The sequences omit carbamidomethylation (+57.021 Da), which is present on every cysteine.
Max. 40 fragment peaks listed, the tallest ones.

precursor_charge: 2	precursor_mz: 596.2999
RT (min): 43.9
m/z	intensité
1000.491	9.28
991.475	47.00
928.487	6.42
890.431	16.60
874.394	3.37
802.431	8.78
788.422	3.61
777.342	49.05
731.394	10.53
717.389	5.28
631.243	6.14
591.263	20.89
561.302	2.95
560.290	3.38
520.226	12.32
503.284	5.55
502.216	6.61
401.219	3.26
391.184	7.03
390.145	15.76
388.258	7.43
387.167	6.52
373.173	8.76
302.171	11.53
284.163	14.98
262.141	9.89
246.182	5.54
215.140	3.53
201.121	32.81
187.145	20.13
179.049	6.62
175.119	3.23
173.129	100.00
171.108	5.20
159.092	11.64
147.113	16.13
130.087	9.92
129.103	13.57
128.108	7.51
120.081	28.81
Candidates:
1. TVTIWAEEDK (confidence 99%)
PTMs: none; Elemental formula: C53H82N12O19; Error: +2.8 ppm; Intensity explained: 74%; Protein match: Pyruvate carboxylase (pyc, Q57BA2); Organism: Brucella abortus; Neutral mass: 1190.585 Da; Order not shown by the fragments: T1-V2
Assignments: 147.11 is y1 +K | 262.14 is y2 +D | 391.18 is y3 +E | 520.23 is y4 +E | 591.26 is y5 +A | 777.34 is y6 +W | 890.43 is y7 +I | 991.48 is y8 +T | 201.12 is b2 +TV | 302.17 is b3 +T | 129.10 is y1-18 | 130.09 is y1-17 | 373.17 is y3-18 | 502.22 is y4-18 | 284.16 is b3-18 | 173.13 is a2 | 187.15 is int. TI-28 | 215.14 is int. TI | 387.17 is int. WAE | 401.22 is int. TIW | 159.09 is immonium W

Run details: Species of origin: Brucella abortus. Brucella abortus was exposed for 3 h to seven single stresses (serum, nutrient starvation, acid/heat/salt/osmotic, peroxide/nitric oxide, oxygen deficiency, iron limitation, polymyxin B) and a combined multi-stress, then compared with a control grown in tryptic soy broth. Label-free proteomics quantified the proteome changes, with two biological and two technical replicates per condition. Conditions of this sample: strain: 104-M; material: cells. The sample was digested using trypsin. The peptides were measured on Q Exactive.